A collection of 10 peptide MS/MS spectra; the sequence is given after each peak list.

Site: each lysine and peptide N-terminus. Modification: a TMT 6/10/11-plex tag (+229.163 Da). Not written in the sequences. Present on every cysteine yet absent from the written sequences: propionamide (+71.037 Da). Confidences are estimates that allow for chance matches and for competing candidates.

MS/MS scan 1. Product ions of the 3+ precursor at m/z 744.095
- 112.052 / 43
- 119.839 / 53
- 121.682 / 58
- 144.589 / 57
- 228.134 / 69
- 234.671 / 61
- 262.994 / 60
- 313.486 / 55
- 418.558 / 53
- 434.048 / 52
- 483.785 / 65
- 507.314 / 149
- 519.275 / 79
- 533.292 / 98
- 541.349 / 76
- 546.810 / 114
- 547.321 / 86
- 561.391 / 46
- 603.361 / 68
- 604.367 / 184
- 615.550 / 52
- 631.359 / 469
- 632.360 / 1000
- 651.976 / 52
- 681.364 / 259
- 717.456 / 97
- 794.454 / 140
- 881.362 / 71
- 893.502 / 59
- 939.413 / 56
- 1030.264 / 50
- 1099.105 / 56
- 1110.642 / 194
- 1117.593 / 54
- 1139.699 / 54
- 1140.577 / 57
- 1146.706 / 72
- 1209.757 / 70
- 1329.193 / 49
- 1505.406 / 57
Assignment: IPTPLNTSGVQVICMK, probability 0.90
PTMs: only the fixed ones; Organism: Mus musculus; Observed mass: 2229.263 Da
Peak identities:
507.314	y2
541.349	b3
681.364	y3
794.454	y4
893.502	y5
1110.642	b9

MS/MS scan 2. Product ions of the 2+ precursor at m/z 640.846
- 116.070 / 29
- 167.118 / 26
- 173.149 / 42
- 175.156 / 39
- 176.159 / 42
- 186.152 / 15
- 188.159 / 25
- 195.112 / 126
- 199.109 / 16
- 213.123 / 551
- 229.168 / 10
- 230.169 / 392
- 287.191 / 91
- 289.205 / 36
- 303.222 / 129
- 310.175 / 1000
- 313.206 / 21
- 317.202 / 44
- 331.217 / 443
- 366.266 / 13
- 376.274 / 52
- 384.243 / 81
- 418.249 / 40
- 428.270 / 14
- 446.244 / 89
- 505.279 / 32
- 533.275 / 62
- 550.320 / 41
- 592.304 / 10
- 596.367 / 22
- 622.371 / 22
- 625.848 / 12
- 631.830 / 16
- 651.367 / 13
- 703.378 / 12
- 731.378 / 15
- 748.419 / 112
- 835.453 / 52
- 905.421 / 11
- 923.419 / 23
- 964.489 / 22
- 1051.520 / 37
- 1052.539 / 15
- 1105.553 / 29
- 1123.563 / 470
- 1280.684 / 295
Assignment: SESPTCK, probability 0.90
PTMs: only the fixed ones; Organism: Mus musculus; Observed mass: 1279.677 Da
Peak identities:
230.169	intact tag
289.205	a1
317.202	b1
376.274	y1
418.249	a2
446.244	b2
505.279	a3
533.275	b3
550.320	y2
651.367	y3
703.378	a5
731.378	b5
748.419	y4
835.453	y5
905.421	b6
964.489	y6
1280.684	p

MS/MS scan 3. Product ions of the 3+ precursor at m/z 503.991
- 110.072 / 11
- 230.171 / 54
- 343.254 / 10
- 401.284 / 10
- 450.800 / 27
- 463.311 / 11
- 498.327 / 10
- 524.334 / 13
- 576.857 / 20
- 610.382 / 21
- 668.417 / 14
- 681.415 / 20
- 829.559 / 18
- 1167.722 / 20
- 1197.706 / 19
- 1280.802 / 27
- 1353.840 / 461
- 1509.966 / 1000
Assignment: LKEAFSK, probability 0.90
PTMs: only the fixed ones; Organism: Mus musculus; Observed mass: 1508.951 Da
Peak identities:
230.171	intact tag
343.254	b1
450.800	b4 2+
463.311	y2
524.334	b5 2+
610.382	y3
681.415	y4
829.559	b3
1167.722	y6
1509.966	p

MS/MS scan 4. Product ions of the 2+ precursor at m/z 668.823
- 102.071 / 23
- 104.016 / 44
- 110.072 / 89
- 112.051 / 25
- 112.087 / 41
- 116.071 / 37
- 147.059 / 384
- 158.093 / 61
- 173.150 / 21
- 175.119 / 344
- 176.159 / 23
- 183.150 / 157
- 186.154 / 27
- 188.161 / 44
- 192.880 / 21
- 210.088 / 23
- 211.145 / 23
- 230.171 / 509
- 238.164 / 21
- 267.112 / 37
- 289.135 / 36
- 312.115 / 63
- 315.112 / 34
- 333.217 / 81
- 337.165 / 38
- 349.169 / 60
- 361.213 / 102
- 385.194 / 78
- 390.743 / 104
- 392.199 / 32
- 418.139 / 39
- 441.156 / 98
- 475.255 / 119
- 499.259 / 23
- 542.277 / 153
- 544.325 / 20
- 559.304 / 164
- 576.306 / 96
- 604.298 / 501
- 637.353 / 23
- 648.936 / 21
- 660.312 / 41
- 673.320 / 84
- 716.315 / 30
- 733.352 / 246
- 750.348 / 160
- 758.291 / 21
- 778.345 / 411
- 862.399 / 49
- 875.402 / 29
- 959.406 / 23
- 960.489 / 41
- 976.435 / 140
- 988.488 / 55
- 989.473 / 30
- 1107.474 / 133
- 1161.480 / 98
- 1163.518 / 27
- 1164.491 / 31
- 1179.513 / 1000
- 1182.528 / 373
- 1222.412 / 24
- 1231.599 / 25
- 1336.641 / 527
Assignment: MNECPICR, probability 0.99
PTMs: only the fixed ones; Organism: Mus musculus; Observed mass: 1335.631 Da
Peak identities:
112.087	imm R-NH3
158.093	y1-NH3
175.119	y1
230.171	intact tag
333.217	a1
349.169	y2
361.213	b1
385.194	internal CPI
418.139	internal NEC
475.255	b2
542.277	y4-NH3
559.304	y4
576.306	a3
604.298	b3
660.312	p-NH3 2+
716.315	y5-NH3
733.352	y5
750.348	a4
778.345	b4
862.399	y6
875.402	b5
959.406	y7-NH3
960.489	a6
976.435	y7
988.488	b6
1336.641	p

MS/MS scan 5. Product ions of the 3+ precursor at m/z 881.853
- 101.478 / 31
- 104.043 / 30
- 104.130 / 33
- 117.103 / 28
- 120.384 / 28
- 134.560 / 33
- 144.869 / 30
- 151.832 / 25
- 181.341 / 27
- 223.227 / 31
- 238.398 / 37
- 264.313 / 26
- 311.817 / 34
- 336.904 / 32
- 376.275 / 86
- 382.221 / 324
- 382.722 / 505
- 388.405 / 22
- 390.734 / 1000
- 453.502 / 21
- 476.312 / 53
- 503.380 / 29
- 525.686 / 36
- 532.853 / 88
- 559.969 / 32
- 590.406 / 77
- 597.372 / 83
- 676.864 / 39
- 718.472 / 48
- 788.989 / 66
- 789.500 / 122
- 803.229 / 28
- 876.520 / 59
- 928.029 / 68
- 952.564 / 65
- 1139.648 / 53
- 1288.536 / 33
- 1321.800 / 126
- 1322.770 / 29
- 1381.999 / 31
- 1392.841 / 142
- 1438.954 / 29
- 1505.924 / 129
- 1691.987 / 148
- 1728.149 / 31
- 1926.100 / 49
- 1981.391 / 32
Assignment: KHQVLEQALADYAQTIK, probability 0.99
PTMs: only the fixed ones; Organism: Mus musculus; Observed mass: 2642.537 Da
Peak identities:
376.275	y1
476.312	b4 2+
532.853	b5 2+
590.406	y3
597.372	b6 2+
718.472	y4
788.989	b10 2+
789.500	y5
928.029	b12 2+
952.564	y6
1321.800	b7
1322.770	y10
1392.841	b8
1505.924	b9
1691.987	b11
1926.100	b13

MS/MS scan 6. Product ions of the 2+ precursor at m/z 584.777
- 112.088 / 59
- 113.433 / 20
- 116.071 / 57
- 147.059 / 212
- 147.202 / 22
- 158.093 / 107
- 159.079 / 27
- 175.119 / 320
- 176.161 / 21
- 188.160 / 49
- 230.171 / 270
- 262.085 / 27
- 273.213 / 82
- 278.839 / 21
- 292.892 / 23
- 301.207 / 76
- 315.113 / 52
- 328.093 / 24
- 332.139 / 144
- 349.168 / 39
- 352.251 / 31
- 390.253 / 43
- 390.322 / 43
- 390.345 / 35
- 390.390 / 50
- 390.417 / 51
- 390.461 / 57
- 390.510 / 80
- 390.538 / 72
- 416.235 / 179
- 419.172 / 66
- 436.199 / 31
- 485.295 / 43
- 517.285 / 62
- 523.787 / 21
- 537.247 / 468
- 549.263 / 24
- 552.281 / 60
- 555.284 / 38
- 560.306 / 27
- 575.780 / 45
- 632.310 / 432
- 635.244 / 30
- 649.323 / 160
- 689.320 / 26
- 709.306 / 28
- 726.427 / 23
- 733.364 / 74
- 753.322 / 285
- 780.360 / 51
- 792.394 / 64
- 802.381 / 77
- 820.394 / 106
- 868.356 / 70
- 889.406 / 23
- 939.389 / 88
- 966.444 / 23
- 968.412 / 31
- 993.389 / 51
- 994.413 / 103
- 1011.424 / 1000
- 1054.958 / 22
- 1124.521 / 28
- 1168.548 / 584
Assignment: ADTDTSCR, probability 0.99
PTMs: only the fixed ones; Organism: Mus musculus; Observed mass: 1167.539 Da
Peak identities:
112.088	imm R-NH3
158.093	y1-NH3
175.119	y1
230.171	intact tag
262.085	internal SC
273.213	a1
301.207	b1
332.139	y2-NH3
349.168	y2
416.235	b2
419.172	y3-NH3
436.199	y3
517.285	b3
537.247	y4
575.780	p-H2O 2+
632.310	b4
635.244	y5-NH3
733.364	b5
753.322	y6
792.394	a6
802.381	b6-H2O
820.394	b6
868.356	y7
1168.548	p

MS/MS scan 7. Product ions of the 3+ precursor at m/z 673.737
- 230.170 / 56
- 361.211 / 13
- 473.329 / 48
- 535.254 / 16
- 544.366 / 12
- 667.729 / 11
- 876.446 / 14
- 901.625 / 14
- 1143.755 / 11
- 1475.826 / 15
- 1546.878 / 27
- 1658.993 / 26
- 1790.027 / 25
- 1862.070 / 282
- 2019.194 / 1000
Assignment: MCLVEIEKAPK, probability 0.90
PTMs: only the fixed ones; Organism: Mus musculus; Observed mass: 2018.189 Da
Peak identities:
230.170	intact tag
361.211	b1
473.329	y2
535.254	b2
544.366	y3
667.729	p-H2O 3+
876.446	b5
901.625	y4
1143.755	y6
1475.826	b8
1546.878	b9
1658.993	y10
2019.194	p

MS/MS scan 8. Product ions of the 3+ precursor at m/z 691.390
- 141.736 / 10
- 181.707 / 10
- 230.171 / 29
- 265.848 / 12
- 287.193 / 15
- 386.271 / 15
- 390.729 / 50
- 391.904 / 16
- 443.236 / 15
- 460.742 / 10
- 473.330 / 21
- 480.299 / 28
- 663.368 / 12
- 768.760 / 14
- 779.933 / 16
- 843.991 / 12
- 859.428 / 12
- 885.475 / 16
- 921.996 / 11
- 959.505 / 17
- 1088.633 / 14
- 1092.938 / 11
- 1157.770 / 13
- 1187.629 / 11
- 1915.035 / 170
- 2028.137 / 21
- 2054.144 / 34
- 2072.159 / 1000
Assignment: GVQNQEVETTGARPK, probability 0.90
PTMs: only the fixed ones; Organism: Mus musculus; Observed mass: 2071.148 Da
Peak identities:
230.171	intact tag
287.193	b1
473.330	y2
480.299	y7 2+
779.933	y12 2+
885.475	b6
1088.633	y8
2072.159	p

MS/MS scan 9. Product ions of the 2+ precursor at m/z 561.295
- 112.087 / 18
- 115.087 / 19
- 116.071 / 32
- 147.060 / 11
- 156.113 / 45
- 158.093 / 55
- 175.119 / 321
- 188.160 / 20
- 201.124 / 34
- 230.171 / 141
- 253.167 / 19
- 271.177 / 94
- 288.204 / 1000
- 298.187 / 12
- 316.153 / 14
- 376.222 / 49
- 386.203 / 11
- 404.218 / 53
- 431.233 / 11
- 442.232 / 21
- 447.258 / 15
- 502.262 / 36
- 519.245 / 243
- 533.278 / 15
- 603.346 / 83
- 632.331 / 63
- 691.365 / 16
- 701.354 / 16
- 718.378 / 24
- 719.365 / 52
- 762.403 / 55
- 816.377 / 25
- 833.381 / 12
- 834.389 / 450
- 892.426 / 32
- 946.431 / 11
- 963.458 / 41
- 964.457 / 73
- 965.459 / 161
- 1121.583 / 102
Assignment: CDLSDIR, probability 0.99
PTMs: only the fixed ones; Organism: Mus musculus; Observed mass: 1120.575 Da
Peak identities:
112.087	imm R-NH3
158.093	y1-NH3
175.119	y1
201.124	internal LS
230.171	intact tag
271.177	y2-NH3
288.204	y2
316.153	internal DLS
376.222	a1
386.203	y3-NH3
404.218	b1
519.245	b2
603.346	y5
632.331	b3
691.365	a4
701.354	b4-H2O
718.378	y6
719.365	b4
816.377	b5-H2O
834.389	b5
1121.583	p

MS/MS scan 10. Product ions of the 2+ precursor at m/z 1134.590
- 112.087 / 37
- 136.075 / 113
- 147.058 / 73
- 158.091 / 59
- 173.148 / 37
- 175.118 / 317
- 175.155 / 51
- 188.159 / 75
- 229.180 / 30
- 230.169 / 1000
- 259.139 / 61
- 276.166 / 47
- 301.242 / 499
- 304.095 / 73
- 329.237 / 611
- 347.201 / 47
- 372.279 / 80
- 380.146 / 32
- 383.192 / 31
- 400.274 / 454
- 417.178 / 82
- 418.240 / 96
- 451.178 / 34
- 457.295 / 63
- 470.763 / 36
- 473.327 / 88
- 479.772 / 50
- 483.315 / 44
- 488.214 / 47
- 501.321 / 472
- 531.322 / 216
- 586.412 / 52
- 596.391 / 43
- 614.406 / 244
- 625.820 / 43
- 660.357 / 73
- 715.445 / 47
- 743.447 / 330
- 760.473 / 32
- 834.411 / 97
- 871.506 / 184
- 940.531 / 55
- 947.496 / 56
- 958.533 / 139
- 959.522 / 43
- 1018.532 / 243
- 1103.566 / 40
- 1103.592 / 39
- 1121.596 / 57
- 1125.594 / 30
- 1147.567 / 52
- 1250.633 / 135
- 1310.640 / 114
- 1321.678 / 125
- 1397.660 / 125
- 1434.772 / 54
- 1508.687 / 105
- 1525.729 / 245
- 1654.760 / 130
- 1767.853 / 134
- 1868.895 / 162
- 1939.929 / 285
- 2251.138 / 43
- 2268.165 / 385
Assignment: VATLEQSYEALCELAATR, probability 0.99
PTMs: only the fixed ones; Organism: Mus musculus; Observed mass: 2267.165 Da
Peak identities:
112.087	imm R-NH3
136.075	imm Y
158.091	y1-NH3
175.118	y1
230.169	intact tag
259.139	y2-NH3
276.166	y2
301.242	a1
304.095	internal CE
329.237	b1
347.201	y3
372.279	a2
380.146	internal SYE
400.274	b2
417.178	internal LCE
418.240	y4
451.178	internal SYEA
473.327	a3
483.315	b3-H2O
488.214	internal EALC
501.321	b3
531.322	y5
586.412	a4
596.391	b4-H2O
614.406	b4
660.357	y6
743.447	b5
834.411	y7
871.506	b6
940.531	b7-H2O
947.496	y8
958.533	b7
1018.532	y9
1103.592	b8-H2O
1121.596	b8
1125.594	p-H2O 2+
1147.567	y10
1250.633	b9
1310.640	y11
1321.678	b10
1397.660	y12
1434.772	b11
1508.687	y13-NH3
1525.729	y13
1654.760	y14
1767.853	y15
1868.895	y16
1939.929	y17
2268.165	p

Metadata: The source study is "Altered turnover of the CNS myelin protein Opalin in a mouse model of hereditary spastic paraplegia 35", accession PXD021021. Sample source (organism): Mus musculus. Myelin purified from brain by sucrose gradient; acetone precipitation, DTT reduction, acrylamide alkylation, trypsin digestion, TMTsixplex labelling, OFFGEL fractionation (12 fractions), StageTip desalting; Easy-nLC C18 60 min gradient, Orbitrap Velos HCD top10. The enzyme used for digestion was trypsin. The spectra were recorded on LTQ Orbitrap Velos. Fragment m/z values are singly charged equivalents where a charge could be assigned, and as recorded otherwise.